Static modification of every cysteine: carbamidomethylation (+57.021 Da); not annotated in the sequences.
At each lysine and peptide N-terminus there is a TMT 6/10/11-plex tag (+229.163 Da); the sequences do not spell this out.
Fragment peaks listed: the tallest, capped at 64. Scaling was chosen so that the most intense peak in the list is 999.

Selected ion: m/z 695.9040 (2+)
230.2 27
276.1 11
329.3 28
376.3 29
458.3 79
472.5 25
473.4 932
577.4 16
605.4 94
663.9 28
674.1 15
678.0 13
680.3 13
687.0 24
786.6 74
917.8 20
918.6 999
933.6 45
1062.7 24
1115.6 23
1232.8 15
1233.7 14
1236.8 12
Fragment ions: b1 at 329.3; y1 at 376.3; b2 at 458.3; y2 at 473.4; a3 at 577.4; b3 at 605.4; precursor-H2O(2+) at 687.0; y5 at 786.6; b6 at 918.6; y6 at 933.6; y7 at 1062.7
Call: VEFPTDPK
P(correct): 0.99
Elemental formula: C59[13C]8H105N11[15N]2O18 | Precursor error: +1.8 ppm | Explained intensity: 92% | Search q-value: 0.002 | Taxon: Homo sapiens | Stretches of unproven order: P4-D6

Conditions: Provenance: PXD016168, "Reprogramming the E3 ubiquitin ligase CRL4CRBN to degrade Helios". The sample material stems from Homo sapiens. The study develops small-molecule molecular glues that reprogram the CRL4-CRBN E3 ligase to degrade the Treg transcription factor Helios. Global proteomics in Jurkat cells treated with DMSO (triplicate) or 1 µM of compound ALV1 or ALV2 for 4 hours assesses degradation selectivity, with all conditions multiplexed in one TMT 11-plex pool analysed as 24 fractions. Conditions of this sample: run type: fraction series; strain: Jurkat; material: cells; health: T-cell acute lymphoblastic leukemia cell line; time: 4 hours; tmt channels: vehicle (DMSO) x3, ALV1 1 µM, ALV2 1 µM; fraction: 18. Digest: trypsin. The instrument was Orbitrap Fusion Lumos, and the fragmentation method was CID. Fragment tolerance: 0.5 m/z.